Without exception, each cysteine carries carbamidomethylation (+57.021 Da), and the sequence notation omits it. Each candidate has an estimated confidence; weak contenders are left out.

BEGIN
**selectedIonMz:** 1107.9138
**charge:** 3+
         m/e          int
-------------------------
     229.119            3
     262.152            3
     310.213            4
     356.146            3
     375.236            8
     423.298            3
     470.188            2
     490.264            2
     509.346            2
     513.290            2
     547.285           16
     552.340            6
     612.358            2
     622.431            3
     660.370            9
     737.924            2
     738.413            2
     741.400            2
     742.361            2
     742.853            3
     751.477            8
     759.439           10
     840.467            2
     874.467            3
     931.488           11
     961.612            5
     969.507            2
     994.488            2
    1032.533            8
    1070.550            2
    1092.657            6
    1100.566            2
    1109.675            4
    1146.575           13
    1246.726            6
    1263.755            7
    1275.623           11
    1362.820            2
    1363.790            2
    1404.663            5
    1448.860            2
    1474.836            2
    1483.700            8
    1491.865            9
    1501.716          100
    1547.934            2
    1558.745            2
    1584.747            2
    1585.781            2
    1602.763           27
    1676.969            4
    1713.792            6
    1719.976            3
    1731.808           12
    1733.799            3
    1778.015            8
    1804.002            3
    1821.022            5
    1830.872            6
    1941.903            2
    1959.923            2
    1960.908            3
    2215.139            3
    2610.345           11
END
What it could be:
1) AKPVLLEPIMK[Carbamyl]VEVETPEENTGDVIGDLSR: 0.90
Mods: carbamylation on K11
Calculated mass: 3320.7174 Da
Error: +0.7 ppm
Explained intensity: 86%
Backbone bonds with an ion: 23 of 29
Neutral mass: 3320.720 Da
Fragment annotation: 1501.716 (y14) | 1602.763 (y15) | 547.285 (y5) | 1146.575 (y11) | 1731.808 (y16) | 931.488 (y9) | 1275.623 (y12) | 759.439 (y7) | 1491.865 (b13) | 660.370 (y6) | 375.236 (y3) | 751.477 (b7) | 1032.533 (y10) | 1483.700 (y14-18) | 1263.755 (b11) | 552.340 (internal PVLLE) | 1246.726 (b11-17) | 1092.657 (b10) | 1713.792 (y16-18) | 1830.872 (y17) | 1404.663 (y13) | 961.612 (b9) | 1821.022 (b16) | 310.213 (internal PVL) | 622.431 (b6) | 229.119 (internal VE) | 423.298 (internal PVLL) | 874.467 (y8) | 742.853 (y14-17^2+) | 1719.976 (b15) | 356.146 (internal PEE) | 262.152 (y2) | 1804.002 (b16-17) | 1362.820 (b12) | 741.400 (internal PIMK[Carbamyl]VE) | 1584.747 (y15-18) | 470.188 (internal PEEN) | 742.361 (y14-18^2+) | 1959.923 (y18) | 513.290 (internal PIMK[Carbamyl]) | 1941.903 (y18-18) | 612.358 (internal PIMK[Carbamyl]V) | 490.264 (y4) | 1474.836 (b13-17) | 509.346 (b5) | 737.924 (b13-17^2+)

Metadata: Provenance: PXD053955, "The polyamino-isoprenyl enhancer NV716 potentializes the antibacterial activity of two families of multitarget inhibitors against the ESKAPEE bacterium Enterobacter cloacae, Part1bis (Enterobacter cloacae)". Derived from Enterobacter cloacae. Experimental condition: strain: ATCC 23355; material: cell lysate; extract: streptavidin enrichment of click-labelled proteins. The proteins had been digested by trypsin. The data come from Q Exactive Plus. Charge deconvolution was applied to those fragments whose charge was readable.